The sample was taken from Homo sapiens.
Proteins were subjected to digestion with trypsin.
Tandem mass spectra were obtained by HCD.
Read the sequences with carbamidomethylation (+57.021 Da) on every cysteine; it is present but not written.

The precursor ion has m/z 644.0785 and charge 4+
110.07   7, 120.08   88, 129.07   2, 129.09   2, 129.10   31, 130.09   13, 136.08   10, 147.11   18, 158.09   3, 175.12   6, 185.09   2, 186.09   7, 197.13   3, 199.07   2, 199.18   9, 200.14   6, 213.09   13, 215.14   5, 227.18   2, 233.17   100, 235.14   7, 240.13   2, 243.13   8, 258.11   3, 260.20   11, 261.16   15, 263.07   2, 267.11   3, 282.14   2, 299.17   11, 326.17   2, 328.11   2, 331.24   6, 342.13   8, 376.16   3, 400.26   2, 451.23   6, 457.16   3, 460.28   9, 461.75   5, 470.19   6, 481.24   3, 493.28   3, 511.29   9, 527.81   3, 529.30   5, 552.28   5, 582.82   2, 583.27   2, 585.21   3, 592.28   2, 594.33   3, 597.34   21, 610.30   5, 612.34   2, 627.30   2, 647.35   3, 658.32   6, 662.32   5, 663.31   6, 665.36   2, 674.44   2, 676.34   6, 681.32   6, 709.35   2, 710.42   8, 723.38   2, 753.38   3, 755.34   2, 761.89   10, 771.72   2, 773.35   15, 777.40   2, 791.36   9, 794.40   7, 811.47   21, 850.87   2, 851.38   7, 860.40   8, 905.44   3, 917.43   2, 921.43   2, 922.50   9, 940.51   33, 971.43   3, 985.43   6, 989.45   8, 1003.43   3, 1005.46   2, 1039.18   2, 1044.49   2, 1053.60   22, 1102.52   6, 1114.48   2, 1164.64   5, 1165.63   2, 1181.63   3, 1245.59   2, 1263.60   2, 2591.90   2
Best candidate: FIESAKIM(ox)DPDEQLETLHEALK
Probability correct: 0.99
Other possibilities: none
PTMs: oxidation on M8
Formula: C113H181N27O39S
Calculated monoisotopic mass: 2572.2731 Da
Precursor error: +4.6 ppm
Backbone bonds with an ion: 12 of 21
Organism: Homo sapiens
Measured neutral mass: 2572.285 Da
Peak annotations: 147.11 y1 | 260.20 y2 | 331.24 y3 | 460.28 y4 | 597.34 y5 | 299.17 y5^2 | 710.42 y6 | 811.47 y7 | 940.51 y8 | 1053.60 y9 | 761.89 y13^2 | 771.72 y20^3 | 261.16 b2 | 1263.60 b11 | 129.10 y1-H2O | 130.09 y1-NH3 | 922.50 y8-H2O | 461.75 y8-H2O^2 | 1164.64 y10-NH3 | 582.82 y10-NH3^2 | 753.38 y13-NH3^2 | 1245.59 b11-H2O | 233.17 a2 | 185.09 int(DP-CO) | 197.13 int(TL-H2O) | 200.14 int(AK) | 213.09 int(DP) | 215.14 int(TL) | 243.13 int(IE) | 258.11 int(EQ) | 263.07 int(M(ox)D) | 267.11 int(HE) | 328.11 int(DPD) | 342.13 int(PDE) | 400.26 int(SAKI) | 451.23 int(LHEA) | 457.16 int(DPDE) | 470.19 int(PDEQ) | 481.24 int(ETLH) | 110.07 immonium H | 120.08 immonium F